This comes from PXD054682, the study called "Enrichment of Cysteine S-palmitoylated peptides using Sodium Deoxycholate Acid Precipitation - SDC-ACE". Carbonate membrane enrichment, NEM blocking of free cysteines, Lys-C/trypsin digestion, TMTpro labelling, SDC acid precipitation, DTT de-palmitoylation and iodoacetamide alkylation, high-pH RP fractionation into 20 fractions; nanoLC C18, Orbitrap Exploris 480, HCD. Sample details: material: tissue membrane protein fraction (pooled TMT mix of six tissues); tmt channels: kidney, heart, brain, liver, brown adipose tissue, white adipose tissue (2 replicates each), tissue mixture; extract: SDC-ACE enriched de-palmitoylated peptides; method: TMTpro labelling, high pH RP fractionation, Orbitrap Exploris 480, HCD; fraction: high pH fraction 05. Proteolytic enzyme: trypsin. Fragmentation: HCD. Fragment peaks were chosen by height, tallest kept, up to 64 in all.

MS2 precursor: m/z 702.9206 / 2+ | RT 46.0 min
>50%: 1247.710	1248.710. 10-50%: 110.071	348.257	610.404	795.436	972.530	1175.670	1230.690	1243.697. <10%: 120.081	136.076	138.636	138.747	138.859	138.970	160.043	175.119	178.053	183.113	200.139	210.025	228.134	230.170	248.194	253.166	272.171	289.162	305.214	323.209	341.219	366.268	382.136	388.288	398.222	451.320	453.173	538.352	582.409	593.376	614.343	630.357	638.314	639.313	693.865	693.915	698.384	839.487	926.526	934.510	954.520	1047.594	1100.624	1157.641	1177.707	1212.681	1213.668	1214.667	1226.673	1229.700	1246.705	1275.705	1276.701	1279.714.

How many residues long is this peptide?
9 amino acid residues.

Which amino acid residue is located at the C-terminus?
Lysine, symbol K.

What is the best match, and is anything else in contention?
QVLIRPC(cam)SK(tmtpro) (99%)

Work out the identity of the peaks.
{"y1": 451.32, "y2": 538.35, "y3": 698.38, "y4": 795.44, "y4^2": 398.22, "y7": 1177.71, "b2": 228.13, "b3": 341.22, "b5": 610.40, "b8": 954.52, "y5-NH3": 934.51, "y6-NH3": 1047.59, "b3-H2O": 323.21, "b5-NH3": 593.38, "a2": 200.14, "a5": 582.41, "a8": 926.53, "parent-H2O^2": 693.92, "cleaved tag": 305.21}

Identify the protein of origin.
Small ribosomal subunit protein uS8 (Rps15a, P62245, Mus musculus), residues 24 to 32 (other genes whose proteins hold it: 1).

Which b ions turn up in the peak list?
b2, b3, b5 and b8.

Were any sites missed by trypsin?
The peptide contains none.

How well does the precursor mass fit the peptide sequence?
Calculated m/z 702.9194 implies an error of +1.6 ppm.